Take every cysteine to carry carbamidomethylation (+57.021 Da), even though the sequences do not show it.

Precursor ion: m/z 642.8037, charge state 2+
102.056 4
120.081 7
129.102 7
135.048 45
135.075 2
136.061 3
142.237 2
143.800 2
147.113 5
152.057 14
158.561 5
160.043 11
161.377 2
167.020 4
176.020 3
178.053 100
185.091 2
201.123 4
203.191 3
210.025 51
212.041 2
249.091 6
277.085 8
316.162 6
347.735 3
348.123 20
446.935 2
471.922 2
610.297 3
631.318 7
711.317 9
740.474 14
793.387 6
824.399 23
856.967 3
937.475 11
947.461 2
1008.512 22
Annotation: 147.11 [y1+ +K] | 711.32 [y6+] | 824.40 [y7+ +I] | 937.48 [y8+ +I] | 1008.51 [y9+ +A] | 277.09 [b2+ +M[Oxidation]E] | 348.12 [b3+ +A] | 129.10 [y1-H2O+] | 249.09 [a2+] | 102.06 [imm E]
Match: M[Oxidation]EAIINSMTMK
Reliability: firm
Alternatives: none in contention
Chemical formula: C52H93N13O18S3; Precursor error: +0.4 ppm; Intensity explained: 27%; Bond coverage: 5 of 10; Protein's organism: Escherichia coli; Residues the ladder does not order: M1-E2, N6-M10

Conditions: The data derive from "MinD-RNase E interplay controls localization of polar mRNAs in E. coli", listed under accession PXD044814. Species: Escherichia coli. The sample: strain: chi1488 (minicell-producing); material: minicells (cell poles); extract: anti-GFP pull-down of MS2-GFP-bound RNA, on-bead tryptic digest. The digest was prepared with trypsin. MS/MS acquired on Q Exactive Plus. Charge deconvolution was applied to those fragments whose charge was readable.